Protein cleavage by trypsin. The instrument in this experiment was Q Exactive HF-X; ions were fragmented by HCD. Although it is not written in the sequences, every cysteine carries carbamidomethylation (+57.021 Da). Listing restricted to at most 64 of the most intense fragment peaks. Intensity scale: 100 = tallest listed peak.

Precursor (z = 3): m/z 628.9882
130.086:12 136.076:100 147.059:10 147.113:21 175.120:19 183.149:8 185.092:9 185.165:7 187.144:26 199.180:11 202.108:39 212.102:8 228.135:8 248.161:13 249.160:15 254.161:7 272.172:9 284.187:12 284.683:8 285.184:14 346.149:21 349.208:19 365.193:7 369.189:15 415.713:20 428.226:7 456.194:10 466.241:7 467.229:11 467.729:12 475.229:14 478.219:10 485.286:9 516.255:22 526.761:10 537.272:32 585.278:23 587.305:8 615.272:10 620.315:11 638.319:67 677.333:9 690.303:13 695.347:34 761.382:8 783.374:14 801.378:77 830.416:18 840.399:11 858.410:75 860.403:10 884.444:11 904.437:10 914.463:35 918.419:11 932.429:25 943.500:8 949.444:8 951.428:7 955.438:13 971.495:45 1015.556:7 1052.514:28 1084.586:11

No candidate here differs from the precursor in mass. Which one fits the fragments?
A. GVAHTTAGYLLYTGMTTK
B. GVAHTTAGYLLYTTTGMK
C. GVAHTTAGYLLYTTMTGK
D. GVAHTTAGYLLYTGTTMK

GVAHTTAGYLLYTGMTTK, labeled A. Tally of matched b and y ions: 14 for A, 12 for B, 12 for C and 12 for D.

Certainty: near certain
Assigned peaks: y1-NH3+ = 130.086, imm(Y) = 136.076, y1+ = 147.113, b3+ = 228.135, y2+ = 248.161, y3+ = 349.208, b4+ = 365.193, b5+ = 466.241, y5+ = 537.272, b7-H2O+ = 620.315, b7+ = 638.319, b8-H2O+ = 677.333, b8+ = 695.347, y7-H2O+ = 783.374, y7+ = 801.378, a9+ = 830.416, b9-H2O+ = 840.399, b9+ = 858.410, y8+ = 914.463, a10+ = 943.500, b10+ = 971.495, b11+ = 1084.586